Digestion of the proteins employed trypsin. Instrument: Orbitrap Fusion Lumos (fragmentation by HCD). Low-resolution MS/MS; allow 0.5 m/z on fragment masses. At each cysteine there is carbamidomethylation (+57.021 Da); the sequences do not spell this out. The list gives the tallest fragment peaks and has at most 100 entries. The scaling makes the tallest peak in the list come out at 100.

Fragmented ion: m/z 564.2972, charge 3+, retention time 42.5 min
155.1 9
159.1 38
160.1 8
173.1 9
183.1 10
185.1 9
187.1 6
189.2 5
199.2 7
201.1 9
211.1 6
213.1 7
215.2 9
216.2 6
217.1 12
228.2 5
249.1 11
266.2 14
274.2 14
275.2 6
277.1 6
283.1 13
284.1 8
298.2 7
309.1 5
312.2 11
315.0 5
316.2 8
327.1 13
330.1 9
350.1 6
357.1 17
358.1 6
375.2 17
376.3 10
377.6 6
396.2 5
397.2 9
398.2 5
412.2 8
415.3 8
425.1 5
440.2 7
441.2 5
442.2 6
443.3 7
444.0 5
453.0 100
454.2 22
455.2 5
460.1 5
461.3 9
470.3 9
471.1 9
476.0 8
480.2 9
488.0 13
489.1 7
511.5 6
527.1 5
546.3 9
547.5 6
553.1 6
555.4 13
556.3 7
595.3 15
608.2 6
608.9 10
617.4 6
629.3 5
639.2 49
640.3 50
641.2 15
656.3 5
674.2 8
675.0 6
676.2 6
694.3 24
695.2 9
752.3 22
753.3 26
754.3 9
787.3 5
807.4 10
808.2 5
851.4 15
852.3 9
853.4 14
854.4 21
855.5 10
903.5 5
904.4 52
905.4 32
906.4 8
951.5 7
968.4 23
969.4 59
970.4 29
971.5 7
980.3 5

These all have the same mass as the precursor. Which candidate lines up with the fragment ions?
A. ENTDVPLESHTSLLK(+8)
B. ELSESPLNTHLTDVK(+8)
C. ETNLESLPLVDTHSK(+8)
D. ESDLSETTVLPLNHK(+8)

Best fit: C

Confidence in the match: very strong, 99%
Labelled peaks: y8^2 453.0 | y8 904.4 | y8 M+1 905.4 | y6 694.3 | y5 595.3 | b3-H2O 327.1 | y7 807.4 | y6 M+1 695.2 | y1 155.1 | y4 480.2 | b6 or y12^2 674.2 | b4-H2O 440.2 | y11^2 617.4 | b7 787.3 | y7 M+1 808.2